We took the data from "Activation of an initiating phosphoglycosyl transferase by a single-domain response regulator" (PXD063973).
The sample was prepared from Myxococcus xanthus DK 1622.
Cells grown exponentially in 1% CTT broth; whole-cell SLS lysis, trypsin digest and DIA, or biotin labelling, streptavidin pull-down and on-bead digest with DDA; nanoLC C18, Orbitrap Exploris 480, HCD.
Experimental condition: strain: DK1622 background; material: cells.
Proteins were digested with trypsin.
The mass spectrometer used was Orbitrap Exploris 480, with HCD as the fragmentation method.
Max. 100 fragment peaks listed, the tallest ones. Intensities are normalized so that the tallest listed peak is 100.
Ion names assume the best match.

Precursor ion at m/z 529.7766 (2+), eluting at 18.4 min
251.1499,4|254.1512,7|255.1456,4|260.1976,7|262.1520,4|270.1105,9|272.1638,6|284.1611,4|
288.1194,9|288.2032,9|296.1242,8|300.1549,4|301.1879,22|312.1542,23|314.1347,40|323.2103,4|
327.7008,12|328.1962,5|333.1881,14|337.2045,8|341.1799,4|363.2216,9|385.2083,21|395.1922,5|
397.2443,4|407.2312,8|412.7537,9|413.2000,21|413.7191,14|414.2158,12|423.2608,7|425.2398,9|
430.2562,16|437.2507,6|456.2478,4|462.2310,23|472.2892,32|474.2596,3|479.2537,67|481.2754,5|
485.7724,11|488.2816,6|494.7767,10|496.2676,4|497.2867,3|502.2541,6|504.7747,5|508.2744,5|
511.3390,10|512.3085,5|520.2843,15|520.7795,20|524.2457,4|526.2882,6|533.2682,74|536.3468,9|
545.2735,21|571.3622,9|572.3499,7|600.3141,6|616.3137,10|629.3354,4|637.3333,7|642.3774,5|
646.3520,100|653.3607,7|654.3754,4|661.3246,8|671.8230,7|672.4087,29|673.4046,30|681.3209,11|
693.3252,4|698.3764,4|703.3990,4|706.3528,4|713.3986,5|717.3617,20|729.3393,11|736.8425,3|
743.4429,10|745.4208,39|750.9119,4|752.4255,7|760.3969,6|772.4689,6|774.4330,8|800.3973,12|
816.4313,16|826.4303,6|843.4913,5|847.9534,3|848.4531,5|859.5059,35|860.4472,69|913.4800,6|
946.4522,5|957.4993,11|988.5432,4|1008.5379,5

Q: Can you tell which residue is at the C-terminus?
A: R (arginine).

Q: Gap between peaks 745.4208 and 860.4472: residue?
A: The difference is 115.0264, which corresponds to aspartate (D), residue mass 115.0269.

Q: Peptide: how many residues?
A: 10 residues in total.

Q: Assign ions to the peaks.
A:
262.1520: y2+ +SR
333.1881: y3+ +A
462.2310: y4+ +E
533.2682: y5+ +A
646.3520: y6+ +L
745.4208: y7+ +V
860.4472: y8+ +D
957.4993: y9+ +P
479.2537: y9++
314.1347: b3+ +TPD
413.2000: b4+ +V
526.2882: b5+ +L
296.1242: b3-H2O+
395.1922: b4-H2O+
508.2744: b5-H2O+
385.2083: a4+
312.1542: internal-PDV
425.2398: internal-PDVL

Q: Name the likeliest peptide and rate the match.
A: TPDVLAEASR
Reliability: 0.99
Probably mixed in: AESVHLYLK [z=2] - y2+ 260.1976, b3+ 288.1194, y3+ 423.2608, b5+ 524.2457, y4+ 536.3468, b6+ 637.3333, y5+ 673.4046, y6+ 772.4689, b7+ 800.3973, y7+ 859.5059, b8+ 913.4800, y8+ 988.5432